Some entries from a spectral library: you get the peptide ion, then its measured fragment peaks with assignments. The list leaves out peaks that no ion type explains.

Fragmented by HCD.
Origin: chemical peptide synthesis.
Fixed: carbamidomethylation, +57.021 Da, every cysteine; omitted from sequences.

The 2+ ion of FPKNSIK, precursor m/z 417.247
120.081, 60 = immonium F; 129.102, 43 = y1-H2O; 130.086, 18 = y1-NH3;
147.113, 34 = y1; 217.133, 10 = a2; 245.128, 9 = b2;
287.654, 31 = b5(2+); 295.188, 7 = y5(2+); 343.713, 100 = y6(2+);
461.273, 10 = y4; 540.314, 5 = int PKNSI; 574.300, 44 = b5;
589.366, 30 = y5; 669.374, 8 = b6-H2O; 686.420, 55 = y6
How sure: confident, 98%

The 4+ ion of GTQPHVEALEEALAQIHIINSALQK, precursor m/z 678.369
102.055, 31 = immonium E; 110.071, 39 = immonium H; 129.102, 33 = y1-H2O;
141.066, 25 = b2-H2O; 147.113, 36 = y1; 157.133, 28 = int AL-CO;
185.128, 36 = int AL; 200.103, 33 = int AQ; 235.119, 51 = int PH;
251.151, 26 = int IH; 257.161, 32 = y2-H2O; 258.144, 51 = y2-NH3;
259.092, 27 = int EE; 275.170, 34 = y2; 313.187, 28 = int LAQ;
388.253, 26 = y3; 463.230, 26 = int PHVE; 512.303, 38 = y9(2+);
534.266, 36 = int PHVEA; 620.313, 26 = b6; 660.370, 63 = y6;
668.393, 64 = y12(2+); 724.933, 27 = y13(2+); 749.365, 29 = b7;
773.450, 64 = y7; 820.395, 100 = b8; 886.540, 49 = y8;
933.480, 51 = b9; 1023.593, 59 = y9; 1136.677, 26 = y10
How sure: confident, 99%

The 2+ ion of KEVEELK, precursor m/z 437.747
129.102, 100 = y1-H2O; 130.086, 27 = y1-NH3; 147.113, 44 = y1;
201.122, 7 = int EV-CO; 229.117, 9 = int EV; 240.134, 13 = b2-H2O;
241.117, 10 = b2-NH3; 242.185, 6 = y2-H2O; 258.144, 6 = b2;
259.092, 8 = int EE; 260.197, 36 = y2; 358.160, 14 = int EVE;
371.228, 10 = y3-H2O; 389.239, 7 = y3; 429.235, 34 = precursor-NH3(2+);
487.202, 6 = int EVEE; 518.279, 11 = y4; 598.269, 11 = b5-NH3;
615.301, 12 = b5; 617.350, 34 = y5; 728.378, 16 = b6;
746.393, 53 = y6
How sure: confident, 99%